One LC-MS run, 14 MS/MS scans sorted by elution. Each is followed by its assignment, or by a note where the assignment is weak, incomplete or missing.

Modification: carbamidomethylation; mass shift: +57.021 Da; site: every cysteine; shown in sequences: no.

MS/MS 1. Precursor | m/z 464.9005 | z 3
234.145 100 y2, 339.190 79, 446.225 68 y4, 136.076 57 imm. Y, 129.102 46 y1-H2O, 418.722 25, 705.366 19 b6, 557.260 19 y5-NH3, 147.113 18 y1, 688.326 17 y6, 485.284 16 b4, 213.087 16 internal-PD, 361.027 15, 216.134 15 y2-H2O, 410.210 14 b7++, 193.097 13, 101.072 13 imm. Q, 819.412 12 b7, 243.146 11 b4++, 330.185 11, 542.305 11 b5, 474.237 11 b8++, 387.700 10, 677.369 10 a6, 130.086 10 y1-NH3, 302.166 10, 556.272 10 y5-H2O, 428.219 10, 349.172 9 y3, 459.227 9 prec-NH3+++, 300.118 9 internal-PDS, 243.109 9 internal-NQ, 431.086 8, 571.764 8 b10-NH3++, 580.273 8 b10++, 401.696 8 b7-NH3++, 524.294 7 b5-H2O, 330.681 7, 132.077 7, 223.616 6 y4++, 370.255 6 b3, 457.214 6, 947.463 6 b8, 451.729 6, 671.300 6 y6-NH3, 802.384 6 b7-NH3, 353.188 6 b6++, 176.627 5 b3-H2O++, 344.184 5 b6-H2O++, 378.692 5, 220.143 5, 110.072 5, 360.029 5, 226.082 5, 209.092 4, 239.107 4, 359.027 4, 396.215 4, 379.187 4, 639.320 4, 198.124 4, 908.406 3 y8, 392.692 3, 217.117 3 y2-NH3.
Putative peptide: R[Methyl]KADGYNQPDSK (weak); alternatively RK[Methyl]ADGYNQPDSK (very weak)
Positional isomers that this scan does not fully resolve.

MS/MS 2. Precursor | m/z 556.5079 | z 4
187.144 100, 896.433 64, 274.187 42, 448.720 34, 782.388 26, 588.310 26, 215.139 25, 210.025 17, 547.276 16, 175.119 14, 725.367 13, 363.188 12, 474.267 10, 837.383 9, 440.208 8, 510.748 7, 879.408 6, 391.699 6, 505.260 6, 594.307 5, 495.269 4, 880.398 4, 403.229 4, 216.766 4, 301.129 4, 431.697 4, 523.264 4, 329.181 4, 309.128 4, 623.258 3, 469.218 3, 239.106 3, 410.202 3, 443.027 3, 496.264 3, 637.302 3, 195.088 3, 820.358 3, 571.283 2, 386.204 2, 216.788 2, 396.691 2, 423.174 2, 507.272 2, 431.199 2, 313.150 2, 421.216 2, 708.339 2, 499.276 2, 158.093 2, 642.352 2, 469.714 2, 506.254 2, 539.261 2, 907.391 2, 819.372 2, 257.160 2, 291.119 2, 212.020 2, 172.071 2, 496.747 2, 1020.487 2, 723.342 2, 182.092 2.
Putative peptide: no peptide assigned

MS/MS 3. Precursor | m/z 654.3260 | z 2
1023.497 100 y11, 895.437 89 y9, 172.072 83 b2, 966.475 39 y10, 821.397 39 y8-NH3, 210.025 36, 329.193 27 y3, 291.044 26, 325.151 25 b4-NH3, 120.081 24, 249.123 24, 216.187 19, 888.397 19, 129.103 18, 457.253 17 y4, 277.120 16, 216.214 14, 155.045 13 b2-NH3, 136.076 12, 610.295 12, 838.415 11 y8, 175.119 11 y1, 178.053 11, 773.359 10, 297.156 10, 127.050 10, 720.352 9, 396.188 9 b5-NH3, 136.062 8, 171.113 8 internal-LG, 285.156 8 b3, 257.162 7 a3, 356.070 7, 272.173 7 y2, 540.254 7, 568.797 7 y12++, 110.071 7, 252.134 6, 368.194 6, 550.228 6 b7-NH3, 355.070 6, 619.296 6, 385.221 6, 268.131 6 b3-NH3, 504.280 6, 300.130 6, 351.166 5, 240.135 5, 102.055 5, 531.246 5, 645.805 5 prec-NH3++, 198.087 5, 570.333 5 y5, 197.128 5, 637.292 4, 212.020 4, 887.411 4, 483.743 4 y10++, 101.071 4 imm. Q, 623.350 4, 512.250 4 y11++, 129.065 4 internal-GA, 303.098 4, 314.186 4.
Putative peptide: GNLGAGN[Ammonia-loss]GNLQGPR (weak); alternatively GNLGAGNGN[Ammonia-loss]LQGPR (very weak)
Positional isomers that this scan does not fully resolve.

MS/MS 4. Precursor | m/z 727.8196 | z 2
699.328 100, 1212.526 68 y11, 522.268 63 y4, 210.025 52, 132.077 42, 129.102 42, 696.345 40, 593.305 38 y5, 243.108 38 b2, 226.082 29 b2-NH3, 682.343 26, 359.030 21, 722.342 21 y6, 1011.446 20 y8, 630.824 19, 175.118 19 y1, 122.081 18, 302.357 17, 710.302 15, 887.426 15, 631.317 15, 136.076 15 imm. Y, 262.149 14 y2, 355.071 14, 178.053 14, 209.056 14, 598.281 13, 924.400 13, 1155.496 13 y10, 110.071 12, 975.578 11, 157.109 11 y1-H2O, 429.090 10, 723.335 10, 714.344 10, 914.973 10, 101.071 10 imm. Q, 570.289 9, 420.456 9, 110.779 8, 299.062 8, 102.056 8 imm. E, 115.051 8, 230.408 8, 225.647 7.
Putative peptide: NQGGSSW[Oxidation]EAPYSR (moderate)

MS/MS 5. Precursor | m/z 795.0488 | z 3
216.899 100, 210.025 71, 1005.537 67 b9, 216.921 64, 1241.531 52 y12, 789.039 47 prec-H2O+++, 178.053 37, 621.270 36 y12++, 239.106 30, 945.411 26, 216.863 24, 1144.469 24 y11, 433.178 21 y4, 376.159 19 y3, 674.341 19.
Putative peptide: QRQPPLLGDHPAEYGGPHGGYH (weak)

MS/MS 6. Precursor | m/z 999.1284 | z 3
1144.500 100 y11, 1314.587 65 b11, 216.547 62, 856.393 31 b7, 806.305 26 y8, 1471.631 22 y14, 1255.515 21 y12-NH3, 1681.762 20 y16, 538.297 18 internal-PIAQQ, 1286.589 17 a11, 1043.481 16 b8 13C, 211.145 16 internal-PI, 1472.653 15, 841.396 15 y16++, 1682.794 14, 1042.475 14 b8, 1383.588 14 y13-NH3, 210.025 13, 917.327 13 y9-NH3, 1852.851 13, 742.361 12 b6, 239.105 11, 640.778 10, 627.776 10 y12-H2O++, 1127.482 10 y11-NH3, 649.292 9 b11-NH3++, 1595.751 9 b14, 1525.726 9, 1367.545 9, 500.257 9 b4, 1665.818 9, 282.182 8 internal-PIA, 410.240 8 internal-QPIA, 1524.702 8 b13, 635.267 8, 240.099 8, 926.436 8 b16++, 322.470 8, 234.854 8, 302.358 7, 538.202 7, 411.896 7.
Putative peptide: RQTNNQNWGSQPIAQQPLQGGDHSGNY (strong)
Modifications: none | Formula: C125H187N43O44 | Calculated mass: 2994.3717 Da | Explained intensity: 70%

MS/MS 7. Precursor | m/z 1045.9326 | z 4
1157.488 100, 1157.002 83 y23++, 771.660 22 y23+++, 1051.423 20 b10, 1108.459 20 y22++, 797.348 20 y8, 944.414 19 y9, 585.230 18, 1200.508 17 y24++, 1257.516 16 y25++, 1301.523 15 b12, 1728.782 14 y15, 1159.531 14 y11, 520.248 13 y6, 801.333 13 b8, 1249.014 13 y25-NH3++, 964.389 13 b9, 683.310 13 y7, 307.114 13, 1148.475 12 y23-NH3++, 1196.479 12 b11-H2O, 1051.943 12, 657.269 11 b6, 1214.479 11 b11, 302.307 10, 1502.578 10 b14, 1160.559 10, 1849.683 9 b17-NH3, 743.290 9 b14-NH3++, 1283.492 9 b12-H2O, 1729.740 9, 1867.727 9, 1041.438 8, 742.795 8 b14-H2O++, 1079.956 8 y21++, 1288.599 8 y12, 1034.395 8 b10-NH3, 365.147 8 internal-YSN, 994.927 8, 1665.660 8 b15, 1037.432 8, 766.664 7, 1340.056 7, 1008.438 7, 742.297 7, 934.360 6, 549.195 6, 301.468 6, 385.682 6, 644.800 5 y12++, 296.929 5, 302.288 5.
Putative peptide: GYNHGQGSYSYSNSYNSPGGGGGSDYNYESKFNYSGSGGR via the M+2 peak (moderate); alternatively GYNHGQGSYSYSNSYN[Deamidated]SPGGGGGSDYNYESKFNYSGSGGR via the M+1 peak (very weak)
Either deamidation, or the instrument picked a heavier isotope.

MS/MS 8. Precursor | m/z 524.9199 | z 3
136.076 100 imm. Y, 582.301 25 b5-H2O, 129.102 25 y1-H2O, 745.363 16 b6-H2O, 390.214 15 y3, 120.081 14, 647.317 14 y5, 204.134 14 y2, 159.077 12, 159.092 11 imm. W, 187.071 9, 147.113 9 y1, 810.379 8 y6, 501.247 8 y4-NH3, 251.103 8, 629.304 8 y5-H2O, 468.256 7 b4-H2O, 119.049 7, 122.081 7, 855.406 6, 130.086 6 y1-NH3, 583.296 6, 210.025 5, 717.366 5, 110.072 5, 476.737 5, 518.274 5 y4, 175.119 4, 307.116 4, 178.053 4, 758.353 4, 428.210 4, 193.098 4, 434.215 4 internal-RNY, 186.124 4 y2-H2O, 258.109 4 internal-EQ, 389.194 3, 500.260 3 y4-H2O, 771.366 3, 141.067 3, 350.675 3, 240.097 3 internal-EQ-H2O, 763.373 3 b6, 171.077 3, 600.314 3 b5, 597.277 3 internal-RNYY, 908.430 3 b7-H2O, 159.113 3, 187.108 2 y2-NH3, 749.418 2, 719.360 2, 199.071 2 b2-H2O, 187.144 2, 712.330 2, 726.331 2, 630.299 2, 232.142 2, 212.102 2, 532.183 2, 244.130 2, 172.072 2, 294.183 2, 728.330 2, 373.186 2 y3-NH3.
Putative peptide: ESLRNYYEQWGK (very strong)
Modifications: none | Formula: C71H101N19O22 | Calculated mass: 1571.7369 Da | Explained intensity: 66%

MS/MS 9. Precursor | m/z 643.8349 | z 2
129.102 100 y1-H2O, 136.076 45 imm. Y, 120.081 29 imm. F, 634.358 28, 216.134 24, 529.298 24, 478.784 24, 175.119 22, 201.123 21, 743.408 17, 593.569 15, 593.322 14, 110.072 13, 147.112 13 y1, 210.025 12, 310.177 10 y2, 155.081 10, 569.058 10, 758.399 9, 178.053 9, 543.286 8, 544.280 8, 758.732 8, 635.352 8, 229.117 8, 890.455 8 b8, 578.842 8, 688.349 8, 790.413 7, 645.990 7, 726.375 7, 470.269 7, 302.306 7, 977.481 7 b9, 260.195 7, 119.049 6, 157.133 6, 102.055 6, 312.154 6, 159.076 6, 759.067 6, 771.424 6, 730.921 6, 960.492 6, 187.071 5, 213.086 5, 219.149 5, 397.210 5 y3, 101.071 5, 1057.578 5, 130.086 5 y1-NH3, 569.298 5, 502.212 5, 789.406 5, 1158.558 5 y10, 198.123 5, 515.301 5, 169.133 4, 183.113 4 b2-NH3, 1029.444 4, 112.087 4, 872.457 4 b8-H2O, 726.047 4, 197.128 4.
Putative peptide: KATDFDVLSYK (moderate)

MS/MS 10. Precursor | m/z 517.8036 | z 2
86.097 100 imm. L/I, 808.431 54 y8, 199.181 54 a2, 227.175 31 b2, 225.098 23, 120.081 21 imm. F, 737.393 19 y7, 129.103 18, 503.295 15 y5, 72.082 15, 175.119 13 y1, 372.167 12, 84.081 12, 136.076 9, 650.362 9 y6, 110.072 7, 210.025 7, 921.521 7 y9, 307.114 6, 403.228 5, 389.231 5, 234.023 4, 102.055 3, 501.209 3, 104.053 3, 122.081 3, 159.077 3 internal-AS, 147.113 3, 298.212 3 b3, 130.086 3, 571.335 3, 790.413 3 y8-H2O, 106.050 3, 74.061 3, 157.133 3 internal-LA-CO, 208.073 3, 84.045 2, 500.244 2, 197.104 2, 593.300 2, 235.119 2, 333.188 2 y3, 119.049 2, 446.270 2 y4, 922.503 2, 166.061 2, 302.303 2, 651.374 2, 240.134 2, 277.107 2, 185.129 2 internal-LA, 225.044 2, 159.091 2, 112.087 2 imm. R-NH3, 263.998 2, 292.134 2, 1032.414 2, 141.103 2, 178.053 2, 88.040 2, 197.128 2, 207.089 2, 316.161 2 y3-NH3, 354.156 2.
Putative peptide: ILASFGLSAR (very strong)
Modifications: none | Formula: C47H79N13O13 | Calculated mass: 1033.5920 Da | Explained intensity: 64%

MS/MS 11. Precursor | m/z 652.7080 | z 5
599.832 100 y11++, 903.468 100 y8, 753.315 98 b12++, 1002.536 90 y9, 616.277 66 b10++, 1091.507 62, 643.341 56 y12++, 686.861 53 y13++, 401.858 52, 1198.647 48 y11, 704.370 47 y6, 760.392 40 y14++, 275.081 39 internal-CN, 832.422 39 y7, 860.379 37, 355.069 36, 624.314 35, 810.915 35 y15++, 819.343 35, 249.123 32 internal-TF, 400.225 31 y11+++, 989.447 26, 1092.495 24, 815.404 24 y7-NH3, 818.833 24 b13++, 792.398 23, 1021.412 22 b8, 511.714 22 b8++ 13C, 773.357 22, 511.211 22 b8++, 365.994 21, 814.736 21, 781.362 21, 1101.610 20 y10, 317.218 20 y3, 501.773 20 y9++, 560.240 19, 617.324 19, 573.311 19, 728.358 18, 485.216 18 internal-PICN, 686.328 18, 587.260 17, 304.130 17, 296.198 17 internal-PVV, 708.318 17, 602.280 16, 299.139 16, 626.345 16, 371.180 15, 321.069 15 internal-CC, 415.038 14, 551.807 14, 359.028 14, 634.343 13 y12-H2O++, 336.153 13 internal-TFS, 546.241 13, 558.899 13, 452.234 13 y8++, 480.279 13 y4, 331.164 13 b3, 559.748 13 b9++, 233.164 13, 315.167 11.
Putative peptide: SKDKNQCCPICNMTFSSPVVAQSHYLGK via the M+3 peak (very strong)
Modifications: only the fixed ones | Formula: C137H218N40O44S4 | Calculated mass: 3255.4933 Da | Explained intensity: 62%

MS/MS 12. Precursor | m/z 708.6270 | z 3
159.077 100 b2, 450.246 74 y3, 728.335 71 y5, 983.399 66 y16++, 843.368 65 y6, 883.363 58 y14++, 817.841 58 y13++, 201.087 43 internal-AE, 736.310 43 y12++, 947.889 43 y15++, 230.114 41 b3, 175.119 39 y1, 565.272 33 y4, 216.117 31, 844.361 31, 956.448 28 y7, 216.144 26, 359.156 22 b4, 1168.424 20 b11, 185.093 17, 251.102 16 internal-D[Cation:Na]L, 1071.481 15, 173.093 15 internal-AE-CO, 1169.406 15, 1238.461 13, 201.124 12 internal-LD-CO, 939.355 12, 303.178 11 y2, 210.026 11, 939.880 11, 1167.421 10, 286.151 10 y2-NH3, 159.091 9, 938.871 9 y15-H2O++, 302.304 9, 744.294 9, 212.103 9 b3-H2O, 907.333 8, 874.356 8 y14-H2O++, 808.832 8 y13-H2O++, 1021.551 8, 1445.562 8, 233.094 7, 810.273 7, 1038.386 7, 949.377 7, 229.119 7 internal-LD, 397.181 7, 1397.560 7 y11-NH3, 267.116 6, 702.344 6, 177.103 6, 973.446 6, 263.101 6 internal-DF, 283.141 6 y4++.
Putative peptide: SAAEMYGSSFDLDYDFQR + a sodium ion in place of a proton (+21.982 Da) (site open) (strong)

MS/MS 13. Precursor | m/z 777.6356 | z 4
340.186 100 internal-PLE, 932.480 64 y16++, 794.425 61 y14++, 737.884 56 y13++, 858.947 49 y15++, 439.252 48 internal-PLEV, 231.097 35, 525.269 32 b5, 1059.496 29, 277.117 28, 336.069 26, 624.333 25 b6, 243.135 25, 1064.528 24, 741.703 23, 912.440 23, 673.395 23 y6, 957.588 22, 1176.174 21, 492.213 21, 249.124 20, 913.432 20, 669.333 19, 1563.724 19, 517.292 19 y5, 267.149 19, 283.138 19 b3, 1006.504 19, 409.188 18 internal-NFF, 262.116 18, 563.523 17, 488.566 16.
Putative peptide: NAPLEVTEENFFEICDELGVKRPSSVK (strong)
Modifications: only the fixed ones | Formula: C136H215N35O46S | Calculated mass: 3106.5281 Da | Explained intensity: 54%

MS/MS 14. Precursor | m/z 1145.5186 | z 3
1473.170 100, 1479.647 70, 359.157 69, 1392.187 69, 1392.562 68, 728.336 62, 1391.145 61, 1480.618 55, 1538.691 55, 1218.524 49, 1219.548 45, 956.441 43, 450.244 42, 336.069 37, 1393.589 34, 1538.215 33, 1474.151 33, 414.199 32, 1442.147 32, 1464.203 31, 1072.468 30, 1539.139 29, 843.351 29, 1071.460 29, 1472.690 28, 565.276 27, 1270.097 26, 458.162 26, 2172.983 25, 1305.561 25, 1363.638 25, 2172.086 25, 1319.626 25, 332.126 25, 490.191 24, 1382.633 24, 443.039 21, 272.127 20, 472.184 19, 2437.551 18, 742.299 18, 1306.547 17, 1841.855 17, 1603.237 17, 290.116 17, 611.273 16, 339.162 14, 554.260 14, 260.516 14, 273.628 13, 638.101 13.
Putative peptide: no confident match

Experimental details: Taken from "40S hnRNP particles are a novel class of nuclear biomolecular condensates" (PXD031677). The sample was obtained from Homo sapiens. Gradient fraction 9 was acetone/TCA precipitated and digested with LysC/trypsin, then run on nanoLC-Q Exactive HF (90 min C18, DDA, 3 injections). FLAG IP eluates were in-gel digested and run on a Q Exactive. Enzymatic digestion was performed using trypsin.